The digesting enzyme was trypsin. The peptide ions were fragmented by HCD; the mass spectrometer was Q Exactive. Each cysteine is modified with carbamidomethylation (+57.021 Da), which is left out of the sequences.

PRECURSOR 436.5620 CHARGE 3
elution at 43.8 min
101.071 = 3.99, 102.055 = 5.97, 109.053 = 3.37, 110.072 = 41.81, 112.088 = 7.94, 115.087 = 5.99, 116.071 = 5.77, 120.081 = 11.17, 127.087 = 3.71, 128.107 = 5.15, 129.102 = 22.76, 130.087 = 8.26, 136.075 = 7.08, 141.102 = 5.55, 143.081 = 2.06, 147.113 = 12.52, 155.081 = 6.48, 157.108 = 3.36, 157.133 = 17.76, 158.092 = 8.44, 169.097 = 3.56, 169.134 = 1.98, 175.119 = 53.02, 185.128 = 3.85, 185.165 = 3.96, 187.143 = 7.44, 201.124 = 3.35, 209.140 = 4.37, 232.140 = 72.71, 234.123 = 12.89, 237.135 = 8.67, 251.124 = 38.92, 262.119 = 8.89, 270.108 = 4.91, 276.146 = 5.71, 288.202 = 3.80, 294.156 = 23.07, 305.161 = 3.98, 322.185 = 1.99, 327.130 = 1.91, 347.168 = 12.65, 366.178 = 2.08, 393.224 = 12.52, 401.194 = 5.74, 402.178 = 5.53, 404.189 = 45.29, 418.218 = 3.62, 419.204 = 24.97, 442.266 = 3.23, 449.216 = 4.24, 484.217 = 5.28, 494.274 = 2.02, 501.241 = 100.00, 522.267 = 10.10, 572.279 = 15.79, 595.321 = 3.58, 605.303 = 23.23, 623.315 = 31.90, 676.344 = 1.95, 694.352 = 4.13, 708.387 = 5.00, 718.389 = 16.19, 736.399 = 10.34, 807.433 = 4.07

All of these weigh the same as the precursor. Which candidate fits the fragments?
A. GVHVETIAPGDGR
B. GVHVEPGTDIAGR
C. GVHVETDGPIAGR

Pick A, GVHVETIAPGDGR. In terms of matched b and y ions, the counts are 13 for A, 6 for B and 6 for C.

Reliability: very high
Peaks accounted for: imm(E) = 102.055, imm(H) = 110.072, imm(R-NH3) = 112.088, int PG-CO = 127.087, a2 = 129.102, int AP-CO = 141.102, int PG = 155.081, y1-H2O = 157.108, int IA-CO = 157.133, y1-NH3 = 158.092, int AP = 169.097, y1 = 175.119, int IA = 185.128, int VH-CO = 209.140, y2 = 232.140, int VH = 237.135, y5++ = 251.124, int PGD = 270.108, b3-H2O = 276.146, b3 = 294.156, int PGDG = 327.130, y3 = 347.168, int HVE = 366.178, b4 = 393.224, y4 = 404.189, y5-NH3 = 484.217, a5 = 494.274, y5 = 501.241, b5 = 522.267, y6 = 572.279, a6 = 595.321, b6-H2O = 605.303, b6 = 623.315, b7-H2O = 718.389, b7 = 736.399, b8 = 807.433